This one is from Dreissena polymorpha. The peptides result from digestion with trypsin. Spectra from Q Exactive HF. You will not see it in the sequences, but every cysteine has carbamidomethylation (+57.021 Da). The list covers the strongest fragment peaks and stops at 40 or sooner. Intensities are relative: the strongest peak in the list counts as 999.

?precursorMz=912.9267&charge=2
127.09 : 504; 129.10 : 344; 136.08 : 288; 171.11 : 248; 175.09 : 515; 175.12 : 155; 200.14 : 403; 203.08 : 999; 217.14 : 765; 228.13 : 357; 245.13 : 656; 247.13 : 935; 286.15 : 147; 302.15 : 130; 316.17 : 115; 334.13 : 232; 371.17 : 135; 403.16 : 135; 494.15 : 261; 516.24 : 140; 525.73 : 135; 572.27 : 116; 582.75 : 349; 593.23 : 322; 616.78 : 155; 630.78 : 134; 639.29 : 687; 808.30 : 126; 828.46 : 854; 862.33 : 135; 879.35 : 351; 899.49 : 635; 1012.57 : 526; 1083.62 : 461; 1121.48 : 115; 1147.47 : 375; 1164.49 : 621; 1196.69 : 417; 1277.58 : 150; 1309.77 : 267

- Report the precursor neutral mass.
  1823.839 Da, calculated as (m/z − 1.00728) × 2.

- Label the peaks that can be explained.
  {"247.13": "y(2)+ +LD", "203.08": "b(2)+ +MA", "334.13": "b(3)+ +M", "494.15": "b(4)+ +C", "593.23": "b(5)+ +V", "808.30": "b(7)+ +NT", "879.35": "b(8)+ +A", "525.73": "b(9)++ +K[+43.0058]", "1164.49": "b(10)+ +N", "582.75": "b(10)++", "1277.58": "b(11)+ +I", "639.29": "b(11)++", "862.33": "b(8)-NH3+", "1147.47": "b(10)-NH3+", "630.78": "b(11)-NH3++", "175.09": "a(2)+", "171.11": "int VA", "200.14": "int NI-CO", "217.14": "int ML-CO", "228.13": "int NI", "245.13": "int ML", "286.15": "int K[+43.0058]N", "302.15": "int VAM", "316.17": "int AML"}

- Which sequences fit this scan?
  MAMCVNTAK[+43.0058]NIVAMLD, good, 90%

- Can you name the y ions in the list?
  y2.

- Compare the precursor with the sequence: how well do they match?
  m/z calculated: 912.9274. Resulting error: -0.8 ppm.

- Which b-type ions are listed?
  b2, b3, b4, b5, b7, b8, b9, b10 and b11.

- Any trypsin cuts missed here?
  No.